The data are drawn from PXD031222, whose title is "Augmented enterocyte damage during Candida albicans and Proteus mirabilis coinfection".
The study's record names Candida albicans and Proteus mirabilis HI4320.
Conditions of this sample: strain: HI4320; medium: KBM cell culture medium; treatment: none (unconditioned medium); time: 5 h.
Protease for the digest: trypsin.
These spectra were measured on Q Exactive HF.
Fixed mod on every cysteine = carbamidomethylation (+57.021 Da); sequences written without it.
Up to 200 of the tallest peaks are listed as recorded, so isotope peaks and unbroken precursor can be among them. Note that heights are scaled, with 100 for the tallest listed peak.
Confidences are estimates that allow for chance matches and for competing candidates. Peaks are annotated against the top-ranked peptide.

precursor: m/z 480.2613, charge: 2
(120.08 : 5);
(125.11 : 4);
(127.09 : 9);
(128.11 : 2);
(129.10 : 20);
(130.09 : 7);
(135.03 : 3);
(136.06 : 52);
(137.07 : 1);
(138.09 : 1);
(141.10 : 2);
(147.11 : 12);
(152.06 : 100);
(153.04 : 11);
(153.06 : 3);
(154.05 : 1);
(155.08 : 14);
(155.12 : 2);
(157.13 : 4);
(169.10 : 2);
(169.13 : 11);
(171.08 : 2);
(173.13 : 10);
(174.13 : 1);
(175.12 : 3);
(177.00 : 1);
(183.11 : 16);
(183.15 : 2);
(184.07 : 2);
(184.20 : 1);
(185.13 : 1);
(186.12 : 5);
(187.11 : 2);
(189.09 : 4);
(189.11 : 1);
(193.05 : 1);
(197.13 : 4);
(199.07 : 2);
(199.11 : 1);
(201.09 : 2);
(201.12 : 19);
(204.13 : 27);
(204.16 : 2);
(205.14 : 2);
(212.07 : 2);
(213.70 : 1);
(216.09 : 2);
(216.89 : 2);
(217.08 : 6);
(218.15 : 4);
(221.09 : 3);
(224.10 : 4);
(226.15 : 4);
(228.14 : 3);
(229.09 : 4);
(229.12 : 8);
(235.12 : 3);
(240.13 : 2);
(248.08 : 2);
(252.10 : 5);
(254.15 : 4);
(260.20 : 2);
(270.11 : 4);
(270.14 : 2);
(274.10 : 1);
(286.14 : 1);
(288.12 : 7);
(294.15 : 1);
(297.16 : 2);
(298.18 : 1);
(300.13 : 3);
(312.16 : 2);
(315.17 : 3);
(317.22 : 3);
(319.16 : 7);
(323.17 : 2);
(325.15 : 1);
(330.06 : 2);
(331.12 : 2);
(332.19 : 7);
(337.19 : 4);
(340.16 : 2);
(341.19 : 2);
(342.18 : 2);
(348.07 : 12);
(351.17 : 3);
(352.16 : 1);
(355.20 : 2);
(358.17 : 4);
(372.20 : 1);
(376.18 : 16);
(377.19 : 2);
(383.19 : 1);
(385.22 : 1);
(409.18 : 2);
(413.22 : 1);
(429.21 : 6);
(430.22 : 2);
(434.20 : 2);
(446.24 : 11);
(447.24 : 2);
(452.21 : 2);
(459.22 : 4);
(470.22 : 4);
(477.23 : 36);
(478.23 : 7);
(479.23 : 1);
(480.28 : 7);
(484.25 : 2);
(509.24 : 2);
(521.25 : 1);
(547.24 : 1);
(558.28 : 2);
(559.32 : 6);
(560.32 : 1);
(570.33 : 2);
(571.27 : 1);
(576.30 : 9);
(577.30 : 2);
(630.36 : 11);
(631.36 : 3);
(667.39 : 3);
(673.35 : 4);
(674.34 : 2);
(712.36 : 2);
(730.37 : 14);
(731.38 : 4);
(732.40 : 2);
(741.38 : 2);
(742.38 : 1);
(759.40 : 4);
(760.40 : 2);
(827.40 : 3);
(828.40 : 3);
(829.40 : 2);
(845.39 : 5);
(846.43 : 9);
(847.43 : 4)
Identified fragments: 147.11: y1+, 218.15: y2+, 332.19: y3+, 446.24: y4+, 559.32: y5+, 630.36: y6+, 759.40: y7+, 846.43: y8+, 201.12: b2+, 742.38: b7+, 129.10: y1-H2O+, 130.09: y1-NH3+, 315.17: y3-NH3+, 429.21: y4-NH3+, 741.38: y7-H2O+, 183.11: b2-H2O+, 312.16: b3-H2O+, 383.19: b4-H2O+, 173.13: a2+, 174.13: a2+ isotope, 430.22: y4-NH3+ isotope, 447.24: y4+ isotope, 560.32: y5+ isotope, 631.36: y6+ isotope, 760.40: y7+ isotope, 847.43: y8+ isotope
What it could be:
  LSEALNNAK, 99%
Mods: none | Calculated monoisotopic mass: 958.5084 Da | Share of listed intensity explained: 23% | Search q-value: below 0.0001 | Precursor neutral mass: 958.508 Da